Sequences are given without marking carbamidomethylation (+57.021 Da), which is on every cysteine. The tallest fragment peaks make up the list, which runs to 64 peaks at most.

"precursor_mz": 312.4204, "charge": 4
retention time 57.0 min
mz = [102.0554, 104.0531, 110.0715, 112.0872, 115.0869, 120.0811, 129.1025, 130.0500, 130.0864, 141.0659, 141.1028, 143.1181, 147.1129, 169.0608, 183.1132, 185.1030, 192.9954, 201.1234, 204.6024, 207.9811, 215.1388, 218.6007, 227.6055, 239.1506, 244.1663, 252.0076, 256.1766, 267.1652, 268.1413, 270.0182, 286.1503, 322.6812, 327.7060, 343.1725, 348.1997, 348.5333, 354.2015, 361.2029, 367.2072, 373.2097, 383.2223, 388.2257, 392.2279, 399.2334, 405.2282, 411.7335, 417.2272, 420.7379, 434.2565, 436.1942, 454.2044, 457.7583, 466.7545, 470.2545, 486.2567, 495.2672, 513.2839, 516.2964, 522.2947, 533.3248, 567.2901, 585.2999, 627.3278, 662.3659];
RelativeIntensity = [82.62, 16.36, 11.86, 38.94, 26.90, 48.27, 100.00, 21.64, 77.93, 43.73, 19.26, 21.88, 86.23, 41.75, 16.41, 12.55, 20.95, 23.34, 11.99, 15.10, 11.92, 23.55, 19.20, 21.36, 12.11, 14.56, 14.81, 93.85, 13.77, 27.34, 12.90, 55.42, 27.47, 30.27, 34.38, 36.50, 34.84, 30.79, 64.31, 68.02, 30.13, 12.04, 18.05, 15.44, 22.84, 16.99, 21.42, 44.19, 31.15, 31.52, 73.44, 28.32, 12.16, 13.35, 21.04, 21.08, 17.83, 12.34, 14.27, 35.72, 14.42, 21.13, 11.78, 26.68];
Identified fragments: y1 +K at 147.1129; y3 +RM at 434.2565; y4 +V at 533.3248; y4++ at 267.1652; y5 +E at 662.3659; y6++ +L at 388.2257; y8+++ +ER at 354.2015; y9+++ +G at 373.2097; b5 at 585.2999; y1-H2O at 129.1025; y1-NH3 at 130.0864; y3-NH3 at 417.2272; y4-NH3 at 516.2964; y5-H2O++ at 322.6812; b2-H2O at 169.0608; b4-H2O at 454.2044; b4-H2O++ at 227.6055; b5-H2O at 567.2901; a1 at 102.0554; int(VR) at 256.1766; int(ER-H2O) at 268.1413; int(ER) at 286.1503; int(GER) at 343.1725; int(ERL) at 399.2334; imm. M at 104.0531; imm. R-NH3 at 112.0872
Top candidate: EGERLEVRMK [99%]
Mods: none | Chemical formula: C51H91N17O17S | Intensity explained: 54% | Backbone bonds with an ion: 7 of 9 | Taxon: Homo sapiens | Stretches of unproven order: E3-R4, R8-M9

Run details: The sample under study is from Homo sapiens. Sample conditions: material: colorectal tissue, microdissected cells (FFPE); clinical group: adenoma. The sample was digested using trypsin. Tandem mass spectra were obtained by HCD.